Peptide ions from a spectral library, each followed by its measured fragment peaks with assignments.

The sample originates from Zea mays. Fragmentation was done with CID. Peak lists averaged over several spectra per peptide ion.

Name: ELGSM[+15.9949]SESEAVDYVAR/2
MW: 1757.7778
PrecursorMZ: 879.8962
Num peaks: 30
345.218 20 y3
498.190 20
508.281 15 y4
516.203 23 b5-H2O
603.229 14 b6-H2O
604.240 13
622.241 12
623.302 68 y5
686.799 15 y12^2
714.248 18
722.375 54 y6
726.816 15
732.281 29 b7-H2O
749.818 22 y14-H2O^2
759.321 20
760.815 17
793.404 74 y7
794.409 80
815.361 17 y15^2
848.383 32
871.361 47 p-NH3^2
871.876 26 p-NH3^2 13C
872.389 32 p-NH3^2 13C2
881.869 47
881.894 58
949.351 12
1009.483 100 y9
1138.523 44 y10
1225.559 25 y11
1372.581 12 y12
How sure: almost certain, 99%

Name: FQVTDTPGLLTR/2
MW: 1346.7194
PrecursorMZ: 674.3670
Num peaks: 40
242.075 4
248.135 6 a2
259.100 4 b2-NH3
276.128 50 b2
298.130 4
340.158 3
375.197 22 b3
389.244 7 y3
476.242 6 b4
490.272 6
496.237 4
513.758 4
559.351 6 y5
568.266 5
570.297 3
591.267 7 b5
591.817 9 y11-H2O^2
592.258 4
600.828 3 y11^2
611.258 10
656.399 74 y6
656.845 5
657.290 4
665.351 6 p-H2O^2
665.847 13 p-NH3^2
692.317 8 b6
704.383 3
738.412 3
746.396 4
757.444 39 y7
769.354 5
860.478 5
866.407 6
872.473 33 y8
883.435 3
955.515 4 y9-H2O
973.517 100 y9
989.529 5
1072.583 79
1183.618 6 y11-NH3
How sure: almost certain, 99%

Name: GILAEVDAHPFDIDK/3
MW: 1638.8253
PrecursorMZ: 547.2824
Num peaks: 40
244.124 10 y2-H2O
254.148 17
262.136 13 y2
284.192 26 b3
300.151 13 internal-AEV
314.166 14 internal-LAE
324.126 15 internal-DAH
361.137 11
446.729 11
528.258 17
530.781 20
538.289 13
578.774 27 y10^2
580.326 16
588.257 14 internal-PFDID
595.285 16
623.258 13
623.264 18
643.300 37 y11^2
670.305 15 y12-NH3^2
678.819 30 y12^2
681.339 48
716.341 11 y6-H2O
734.361 100 y6
736.351 13
751.341 12
763.393 12
799.400 13
811.373 13
834.426 10
851.446 98
872.419 16
912.393 10
942.450 22 y8
980.492 20
981.486 30
982.417 14
1057.491 16 y9
1096.494 12
1156.542 18 y10
How sure: almost certain, 99%

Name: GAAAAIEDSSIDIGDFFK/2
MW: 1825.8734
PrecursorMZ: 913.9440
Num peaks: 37
200.098 15 b3
271.134 32 b4
294.173 9 y2
297.149 11
314.175 26 a5
342.170 100 b5
384.219 17
410.233 14
427.258 31 a6
441.241 14 y3
455.253 76 b6
471.212 19
556.268 12 y4
556.302 14 a7
584.295 37 b7
613.288 83 y5
699.320 34 b8
726.372 42 y6
743.347 11 y13^2
786.350 24 b9
814.886 14
841.397 75 y7
855.375 20 b10-H2O
873.384 13 b10
904.927 16 p-H2O^2
915.904 30
954.481 28 y8
968.455 16 b11-H2O
1041.511 51 y9
1101.498 12 b12
1128.543 38 y10
1214.574 11 b13
1243.570 48 y11
1354.612 10 y12-H2O
1372.612 61 y12
1485.695 20 y13
1556.732 12 y14
How sure: almost certain, 99%

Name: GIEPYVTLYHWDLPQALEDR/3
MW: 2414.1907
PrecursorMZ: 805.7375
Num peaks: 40
300.152 20 b3
397.202 4 b4
414.706 22 y7^2
443.219 6
471.250 9 y8^2
532.263 9 y4
574.318 7 internal-PYVTL
603.307 7 y5
644.815 10
659.328 16 b6
673.659 4
685.340 4
690.331 4 y11^2
690.827 6 y11^2 13C
706.013 62 y17^3
706.349 98 y17^3 13C
731.357 9 y6
743.022 6
743.348 9
749.030 16 y18^3
749.364 24 y18^3 13C
772.367 9
799.732 3 p-H2O^3
800.400 15
828.407 42 y7
830.419 4
835.425 4
878.928 20 y14^2
879.424 27 y14^2 13C
928.464 15 y15^2
929.447 9
941.506 4 y8
942.479 3 b16^2
1009.984 12 y16^2
1056.528 4 y9
1058.517 100 y17^2
1097.534 5
1114.531 6 y18-NH3^2
1123.033 15 y18^2
1123.540 23 y18^2 13C
How sure: almost certain, 99%